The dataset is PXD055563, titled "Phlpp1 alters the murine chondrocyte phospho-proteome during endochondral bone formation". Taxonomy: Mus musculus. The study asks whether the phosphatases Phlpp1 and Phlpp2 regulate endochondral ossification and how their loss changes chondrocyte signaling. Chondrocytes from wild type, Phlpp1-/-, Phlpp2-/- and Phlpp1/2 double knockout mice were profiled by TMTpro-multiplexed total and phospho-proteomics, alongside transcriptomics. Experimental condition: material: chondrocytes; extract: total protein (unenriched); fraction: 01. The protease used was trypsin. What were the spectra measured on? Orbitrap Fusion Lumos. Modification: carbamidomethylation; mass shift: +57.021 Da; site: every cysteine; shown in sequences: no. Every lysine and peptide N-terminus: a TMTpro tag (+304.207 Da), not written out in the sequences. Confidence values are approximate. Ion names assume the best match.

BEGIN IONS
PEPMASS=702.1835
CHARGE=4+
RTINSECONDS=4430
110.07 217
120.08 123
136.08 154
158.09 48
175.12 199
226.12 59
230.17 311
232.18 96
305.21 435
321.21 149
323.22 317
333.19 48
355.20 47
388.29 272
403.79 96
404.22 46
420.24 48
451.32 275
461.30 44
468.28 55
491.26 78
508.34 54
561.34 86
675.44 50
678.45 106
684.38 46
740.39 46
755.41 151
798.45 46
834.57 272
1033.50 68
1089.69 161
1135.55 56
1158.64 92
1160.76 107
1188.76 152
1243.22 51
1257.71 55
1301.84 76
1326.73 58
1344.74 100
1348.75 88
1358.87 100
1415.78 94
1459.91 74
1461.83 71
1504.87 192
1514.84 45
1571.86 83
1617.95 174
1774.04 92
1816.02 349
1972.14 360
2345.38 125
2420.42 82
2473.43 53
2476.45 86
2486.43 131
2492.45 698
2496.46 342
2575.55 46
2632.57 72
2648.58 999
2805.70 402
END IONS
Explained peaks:
175.12,y1 +R
333.19,y3 +TG
404.22,y4 +A
491.26,y5 +S
1504.87,y12
1617.95,y13 +L
1774.04,y15 +GV
1972.14,y17 +PT
834.57,b2 +PK
1089.69,b5 +PTG
1188.76,b6 +V
1301.84,b7 +L
1358.87,b8 +G
1459.91,b9 +T
158.09,y1-NH3
1160.76,a6
2805.70,parent
355.20,int(PTGV)
468.28,int(PTGVL)
305.21,intact tag
Proposed sequence: PKPTGVLGTVNKPLSATGR
Confidence: 99%
Modifications: only the fixed ones
Monoisotopic mass: 2804.7058 Da
Mass error: -0.3 ppm
Cleavages seen: 11 of 18
Species: Mus musculus
Precursor neutral mass: 2804.705 Da
Residues whose order the peaks leave open: P1-K2, P3-T4, V10-L14, T17-G18